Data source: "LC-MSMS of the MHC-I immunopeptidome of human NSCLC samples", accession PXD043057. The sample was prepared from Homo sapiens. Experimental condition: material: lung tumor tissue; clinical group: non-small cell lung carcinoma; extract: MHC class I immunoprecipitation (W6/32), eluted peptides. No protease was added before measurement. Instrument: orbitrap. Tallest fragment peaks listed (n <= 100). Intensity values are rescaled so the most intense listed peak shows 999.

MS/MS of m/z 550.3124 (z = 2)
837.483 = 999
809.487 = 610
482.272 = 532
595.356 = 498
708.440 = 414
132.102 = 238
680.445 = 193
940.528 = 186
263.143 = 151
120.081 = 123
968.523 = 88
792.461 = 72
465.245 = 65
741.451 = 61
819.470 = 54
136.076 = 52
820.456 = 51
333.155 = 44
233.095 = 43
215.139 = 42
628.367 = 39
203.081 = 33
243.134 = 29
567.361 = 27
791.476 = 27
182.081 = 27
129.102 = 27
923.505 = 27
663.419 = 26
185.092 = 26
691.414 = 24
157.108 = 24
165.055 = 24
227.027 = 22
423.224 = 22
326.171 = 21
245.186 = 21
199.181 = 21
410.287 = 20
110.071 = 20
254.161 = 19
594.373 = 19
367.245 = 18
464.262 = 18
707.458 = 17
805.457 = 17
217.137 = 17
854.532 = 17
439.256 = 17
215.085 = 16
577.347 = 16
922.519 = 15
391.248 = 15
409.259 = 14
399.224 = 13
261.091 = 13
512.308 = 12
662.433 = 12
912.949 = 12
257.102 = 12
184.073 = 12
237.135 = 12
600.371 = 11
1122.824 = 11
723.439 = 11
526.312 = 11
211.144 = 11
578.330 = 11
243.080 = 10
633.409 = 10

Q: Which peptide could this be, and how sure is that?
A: RPIDILEML, 99%

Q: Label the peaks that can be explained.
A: 132.102 = y1, 211.144 = internal-PI, 215.139 = internal-LE-CO, 233.095 = internal-EM-CO, 237.135 = b2-NH3, 243.080 = internal-EM-H2O, 243.134 = internal-LE, 254.161 = b2, 261.091 = internal-EM, 263.143 = y2, 326.171 = internal-PID, 367.245 = b3, 439.256 = internal-PIDI, 464.262 = b4-H2O, 465.245 = b4-NH3, 482.272 = b4, 567.361 = a5, 577.347 = b5-H2O, 578.330 = b5-NH3, 595.356 = b5, 680.445 = a6, 691.414 = b6-NH3, 708.440 = b6, 809.487 = a7, 819.470 = b7-H2O, 820.456 = b7-NH3, 837.483 = b7, 940.528 = a8, 968.523 = b8

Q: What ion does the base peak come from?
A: mz=837.483; ion=b7; description=the first 7 residues (RPIDILE), charge 1+

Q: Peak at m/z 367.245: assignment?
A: mz=367.245; ion=b3; description=the first 3 residues (RPI), charge 1+